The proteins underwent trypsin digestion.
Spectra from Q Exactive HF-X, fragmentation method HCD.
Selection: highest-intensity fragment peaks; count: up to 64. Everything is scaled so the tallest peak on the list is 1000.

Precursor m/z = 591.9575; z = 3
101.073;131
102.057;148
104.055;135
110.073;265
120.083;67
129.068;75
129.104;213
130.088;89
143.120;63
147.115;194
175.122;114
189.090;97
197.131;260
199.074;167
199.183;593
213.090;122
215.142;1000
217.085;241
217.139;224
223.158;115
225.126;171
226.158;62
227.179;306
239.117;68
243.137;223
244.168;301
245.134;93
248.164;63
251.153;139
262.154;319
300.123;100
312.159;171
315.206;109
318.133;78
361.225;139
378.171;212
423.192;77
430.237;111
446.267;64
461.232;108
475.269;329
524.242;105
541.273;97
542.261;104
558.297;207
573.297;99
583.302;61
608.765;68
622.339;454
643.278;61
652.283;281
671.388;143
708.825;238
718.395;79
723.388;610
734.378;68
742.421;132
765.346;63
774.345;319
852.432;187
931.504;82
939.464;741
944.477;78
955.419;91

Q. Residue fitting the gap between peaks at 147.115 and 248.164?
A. gap=101.049; residue=threonine (T); residue mass=101.048

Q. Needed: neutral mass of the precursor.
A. The calculation (m/z − 1.00728) × 3 returns 1772.851 Da.

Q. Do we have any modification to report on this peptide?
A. Negative.

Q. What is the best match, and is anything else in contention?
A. LLMLSDDDHSNSPTTK
Match confidence: 99%

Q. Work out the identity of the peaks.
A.
m/z 147.115: y1 +K
m/z 248.164: y2 +T
m/z 446.267: y4 +PT
m/z 734.378: y7 +SNS
m/z 608.765: y11++
m/z 652.283: y12++ +S
m/z 708.825: y13++ +L
m/z 774.345: y14++ +M
m/z 227.179: b2 +LL
m/z 129.104: y1-H2O
m/z 130.088: y1-NH3
m/z 643.278: y12-H2O++
m/z 765.346: y14-H2O++
m/z 199.183: a2
m/z 104.055: immonium M
m/z 110.073: immonium H

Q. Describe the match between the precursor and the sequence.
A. Calc. m/z 591.9490, error +14.4 ppm.

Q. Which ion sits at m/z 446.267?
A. The peak at m/z 446.267 belongs to y4, i.e. the last 4 residues (PTTK), charge 1+.

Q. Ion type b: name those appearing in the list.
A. b2.